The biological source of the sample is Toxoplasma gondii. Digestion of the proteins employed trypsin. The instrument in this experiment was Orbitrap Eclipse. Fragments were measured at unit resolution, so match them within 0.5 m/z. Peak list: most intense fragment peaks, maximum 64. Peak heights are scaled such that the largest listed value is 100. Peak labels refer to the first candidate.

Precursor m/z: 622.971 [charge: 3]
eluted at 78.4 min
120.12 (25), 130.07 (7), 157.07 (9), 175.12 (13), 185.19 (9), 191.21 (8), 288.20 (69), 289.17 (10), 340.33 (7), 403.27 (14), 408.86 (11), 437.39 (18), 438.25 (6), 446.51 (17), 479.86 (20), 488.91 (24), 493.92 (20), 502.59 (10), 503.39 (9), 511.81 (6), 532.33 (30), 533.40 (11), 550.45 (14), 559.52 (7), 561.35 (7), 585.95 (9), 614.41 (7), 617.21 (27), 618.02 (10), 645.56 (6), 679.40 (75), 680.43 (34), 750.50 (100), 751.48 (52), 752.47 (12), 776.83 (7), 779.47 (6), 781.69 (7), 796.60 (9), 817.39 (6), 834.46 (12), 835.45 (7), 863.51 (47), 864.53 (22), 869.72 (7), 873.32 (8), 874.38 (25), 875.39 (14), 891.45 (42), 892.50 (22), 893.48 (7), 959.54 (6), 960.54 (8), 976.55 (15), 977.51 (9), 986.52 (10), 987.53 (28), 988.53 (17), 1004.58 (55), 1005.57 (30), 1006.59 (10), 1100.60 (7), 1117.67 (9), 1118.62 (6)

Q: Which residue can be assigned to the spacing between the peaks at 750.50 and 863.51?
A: Taking the difference yields 113.01, in agreement with leucine or isoleucine (L/I), residue mass 113.08.

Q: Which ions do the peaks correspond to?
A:
175.12 y1
288.20 y2
403.27 y3
532.33 y4
679.40 y5
340.33 y5 2+
750.50 y6
863.51 y7
976.55 y8
488.91 y8 2+
796.60 y14 2+
834.46 b7
891.45 b8
446.51 b8 2+
1004.58 b9
1117.67 b10
559.52 b10 2+
157.07 y1-H2O
959.54 y8-NH3
479.86 y8-H2O 2+
817.39 b7-NH3
873.32 b8-H2O
874.38 b8-NH3
437.39 b8-H2O 2+
986.52 b9-H2O
493.92 b9-H2O 2+
1100.60 b10-NH3
550.45 b10-H2O 2+
585.95 b11-H2O 2+
617.21 p-H2O 3+
120.12 immonium F
533.40 y4 iso1
680.43 y5 iso1
751.48 y6 iso1
835.45 b7 iso1
864.53 y7 iso1
875.39 b8-NH3 iso1
892.50 b8 iso1
977.51 y8 iso1
1005.57 b9 iso1
1118.62 b10 iso1

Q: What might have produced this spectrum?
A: QFDRDGDGLLAFEDLR, very high, 99%

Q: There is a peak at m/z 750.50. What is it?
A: The peak at m/z 750.50 belongs to y6, i.e. the last 6 residues (AFEDLR), charge 1+.

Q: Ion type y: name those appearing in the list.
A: y1, y2, y3, y4, y5, y6, y7, y8 and y14.

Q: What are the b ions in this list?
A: b7, b8, b9 and b10.